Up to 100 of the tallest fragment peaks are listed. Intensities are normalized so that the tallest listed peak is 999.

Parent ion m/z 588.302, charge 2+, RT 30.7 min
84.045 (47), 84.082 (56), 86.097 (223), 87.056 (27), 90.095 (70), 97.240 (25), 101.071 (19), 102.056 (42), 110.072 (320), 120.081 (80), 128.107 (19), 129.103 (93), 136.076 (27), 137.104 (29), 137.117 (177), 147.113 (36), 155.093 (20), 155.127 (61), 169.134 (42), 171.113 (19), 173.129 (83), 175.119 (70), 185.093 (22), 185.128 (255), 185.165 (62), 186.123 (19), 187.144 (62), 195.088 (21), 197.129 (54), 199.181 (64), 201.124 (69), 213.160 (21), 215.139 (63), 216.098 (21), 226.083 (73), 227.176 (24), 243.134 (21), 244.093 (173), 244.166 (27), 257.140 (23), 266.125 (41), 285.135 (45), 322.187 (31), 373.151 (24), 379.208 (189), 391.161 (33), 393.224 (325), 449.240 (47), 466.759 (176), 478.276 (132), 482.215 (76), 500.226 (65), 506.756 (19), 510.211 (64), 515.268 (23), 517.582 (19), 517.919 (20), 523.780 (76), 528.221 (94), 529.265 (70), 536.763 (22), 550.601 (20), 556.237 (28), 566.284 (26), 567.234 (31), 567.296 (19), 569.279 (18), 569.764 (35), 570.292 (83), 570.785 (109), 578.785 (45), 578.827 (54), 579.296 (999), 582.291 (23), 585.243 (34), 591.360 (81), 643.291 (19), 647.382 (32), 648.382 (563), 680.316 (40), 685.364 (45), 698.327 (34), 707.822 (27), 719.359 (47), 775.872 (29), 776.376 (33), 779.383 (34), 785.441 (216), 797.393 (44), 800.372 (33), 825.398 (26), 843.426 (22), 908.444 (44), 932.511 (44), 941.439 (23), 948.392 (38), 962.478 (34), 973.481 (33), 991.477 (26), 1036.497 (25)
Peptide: ENFHGLVGHR(+10.01)
Certainty: 99%
Mods: a heavy SILAC label on R10; Calculated mass: 1174.5871 Da; Cleavages seen: 9 of 9; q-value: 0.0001; Observed mass: 1174.589 Da; Residues the ladder does not order: none
Annotation:
mz,ion
185.13,y1
322.19,y2
379.21,y3
478.28,y4
591.36,y5
648.38,y6
785.44,y7
393.22,y7 2+
932.51,y8
466.76,y8 2+
523.78,y9 2+
244.09,b2
391.16,b3
528.22,b4
585.24,b5
698.33,b6
797.39,b7
991.48,b9
515.27,y9-NH3 2+
226.08,b2-H2O
373.15,b3-H2O
510.21,b4-H2O
567.23,b5-H2O
680.32,b6-H2O
779.38,b7-H2O
102.06,a1
216.10,a2
500.23,a4
579.30,precursor-H2O 2+
171.11,int GL
185.17,int LV-CO
195.09,int HG
213.16,int LV
257.14,int FH-CO
285.14,int FH
84.05,Imm-E-H2O
86.10,Imm-L/I
87.06,Imm-N
110.07,Imm-H
120.08,Imm-F

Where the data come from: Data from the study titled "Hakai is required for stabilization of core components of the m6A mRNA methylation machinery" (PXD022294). Organism: Drosophila melanogaster. The sample: strain: S2R+; material: cells; silac mix: Hakai knockdown (heavy) vs lacZ control knockdown (light), forward. The protein sample was treated with trypsin for digestion. Instrument: Q Exactive Plus, HCD.